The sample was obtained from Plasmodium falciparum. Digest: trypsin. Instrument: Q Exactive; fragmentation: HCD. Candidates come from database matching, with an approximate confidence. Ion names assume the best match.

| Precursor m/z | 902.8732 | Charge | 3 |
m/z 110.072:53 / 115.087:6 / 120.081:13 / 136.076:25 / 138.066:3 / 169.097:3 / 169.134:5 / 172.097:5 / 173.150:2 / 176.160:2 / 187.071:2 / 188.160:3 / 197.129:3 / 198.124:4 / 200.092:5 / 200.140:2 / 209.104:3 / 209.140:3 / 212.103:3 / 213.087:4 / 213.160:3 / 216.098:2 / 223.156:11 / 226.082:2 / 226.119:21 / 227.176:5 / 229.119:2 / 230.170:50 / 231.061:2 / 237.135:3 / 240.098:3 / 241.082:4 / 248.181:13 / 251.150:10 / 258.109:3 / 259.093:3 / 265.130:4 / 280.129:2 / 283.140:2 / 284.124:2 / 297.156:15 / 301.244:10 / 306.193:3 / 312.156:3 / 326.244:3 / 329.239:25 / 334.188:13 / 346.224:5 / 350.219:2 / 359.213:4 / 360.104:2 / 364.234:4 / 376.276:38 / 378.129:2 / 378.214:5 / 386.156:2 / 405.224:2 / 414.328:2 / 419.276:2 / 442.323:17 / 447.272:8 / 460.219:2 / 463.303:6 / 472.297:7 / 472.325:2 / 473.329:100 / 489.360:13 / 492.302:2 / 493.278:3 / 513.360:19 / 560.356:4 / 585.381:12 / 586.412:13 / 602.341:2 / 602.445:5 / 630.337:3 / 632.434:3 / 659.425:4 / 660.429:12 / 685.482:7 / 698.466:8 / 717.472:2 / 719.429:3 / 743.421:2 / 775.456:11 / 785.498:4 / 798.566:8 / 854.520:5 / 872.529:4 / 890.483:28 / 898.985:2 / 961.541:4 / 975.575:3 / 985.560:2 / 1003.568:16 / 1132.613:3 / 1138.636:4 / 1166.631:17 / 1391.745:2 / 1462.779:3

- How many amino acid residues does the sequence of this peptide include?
  Residue count: 20.

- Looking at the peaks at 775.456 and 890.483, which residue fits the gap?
  The interval measures 115.027 and matches aspartate (D), residue mass 115.027.

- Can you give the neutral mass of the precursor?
  With 1.00728 as the proton mass, (m/z − 1.00728) × 3 = 2705.598 Da.

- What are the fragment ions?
  y1+ at 376.28, y2+ at 473.33, y3+ at 586.41, y4+ at 685.48, y5+ at 798.57, b1+ at 329.24, b2+ at 442.32, b3+ at 513.36, b4+ at 660.43, b5+ at 775.46, b6+ at 890.48, b7+ at 1003.57, b8+ at 1166.63, b10+ at 1391.75, b11+ at 1462.78, b7-H2O+ at 985.56, a1+ at 301.24, a2+ at 414.33, a4+ at 632.43, a7+ at 975.58, a8+ at 1138.64, internal-AP at 169.10, internal-PV-CO at 169.13, internal-PV at 197.13, internal-PQ-CO at 198.12, internal-VH-CO at 209.14, internal-IV at 213.16, internal-HI-CO at 223.16, internal-PQ at 226.12, internal-II at 227.18, internal-DI at 229.12, internal-N(deam)D at 231.06, internal-VH at 237.14, internal-HI at 251.15, internal-PQA at 297.16, internal-IIV at 326.24, internal-PVH at 334.19, internal-VHI at 350.22, internal-HII at 364.23, internal-FN(deam)D at 378.13, internal-APVH at 405.22, internal-PVHI at 447.27, internal-YPQA at 460.22, internal-VHII at 463.30, internal-PQAPV at 493.28, internal-PVHII at 560.36, internal-PQAPVH at 630.34, internal-PVHIIV at 659.43, imm. H at 110.07, imm. F at 120.08, imm. Y at 136.08, intact tag at 230.17

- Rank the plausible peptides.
  (tmt)-VIAFN(deam)DIYPQAPVHIIVIPK(tmt)
Probability correct: 0.99
Other contenders: nothing close

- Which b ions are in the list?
  b1, b2, b3, b4, b5, b6, b7, b8, b10 and b11.

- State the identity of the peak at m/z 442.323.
  The signal at m/z 442.323 corresponds to b2+, namely the first 2 residues (VI), charge 1+.